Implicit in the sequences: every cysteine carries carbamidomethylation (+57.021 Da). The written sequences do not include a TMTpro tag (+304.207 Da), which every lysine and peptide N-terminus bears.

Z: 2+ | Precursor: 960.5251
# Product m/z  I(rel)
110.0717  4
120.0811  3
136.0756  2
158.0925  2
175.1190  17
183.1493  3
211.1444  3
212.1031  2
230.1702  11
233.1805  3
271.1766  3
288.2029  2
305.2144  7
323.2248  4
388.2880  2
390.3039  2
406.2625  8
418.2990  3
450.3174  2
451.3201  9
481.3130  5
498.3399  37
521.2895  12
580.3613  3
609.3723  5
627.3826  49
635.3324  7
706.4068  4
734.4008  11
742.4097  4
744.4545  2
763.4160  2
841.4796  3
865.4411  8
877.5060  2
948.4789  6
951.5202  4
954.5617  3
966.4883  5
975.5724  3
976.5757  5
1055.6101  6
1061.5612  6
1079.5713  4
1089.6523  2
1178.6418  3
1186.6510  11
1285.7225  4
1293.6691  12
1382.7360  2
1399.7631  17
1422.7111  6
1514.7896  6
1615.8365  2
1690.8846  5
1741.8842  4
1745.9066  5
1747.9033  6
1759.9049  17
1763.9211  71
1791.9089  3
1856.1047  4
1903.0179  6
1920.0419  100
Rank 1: TDNVMTLVDEPLIR, 99%
PTMs: only the fixed ones
Molecular formula: C77[13C]7H143N19[15N]2O27S
Calculated mass: 1919.0359 Da
Error: -0.1 ppm
Share of listed intensity explained: 67%
Bonds covered: 12 of 13
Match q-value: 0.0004
From protein: Kinectin isoform X1 (KTN1, A0A9F2NVD8)
Stretches of unproven order: P11-L12
Peak identities:
175.1190: y1
288.2029: y2
498.3399: y4
627.3826: y5
742.4097: y6
841.4796: y7
954.5617: y8
1055.6101: y9
1186.6510: y10
1285.7225: y11
1399.7631: y12
1514.7896: y13
406.2625: b1
521.2895: b2
635.3324: b3
734.4008: b4
865.4411: b5
966.4883: b6
1079.5713: b7
1178.6418: b8
1293.6691: b9
1422.7111: b10
158.0925: y1-NH3
271.1766: y2-NH3
481.3130: y4-NH3
609.3723: y5-H2O
1382.7360: y12-NH3
948.4789: b6-H2O
1061.5612: b7-H2O
706.4068: a4
951.5202: precursor-H2O(2+)
1920.0419: precursor
183.1493: int. PL-CO
211.1444: int. PL
305.2144: tag ion

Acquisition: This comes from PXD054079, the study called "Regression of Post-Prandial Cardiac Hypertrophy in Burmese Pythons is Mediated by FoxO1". The sample derives from Python bivittatus. Sample conditions: material: heart ventricle tissue; mixed: pooled feeding timepoints (TMT multiplex). Digestion: trypsin. Instrument used: Q Exactive HF-X. The software merged each recognised isotope cluster into one peak at charge 1.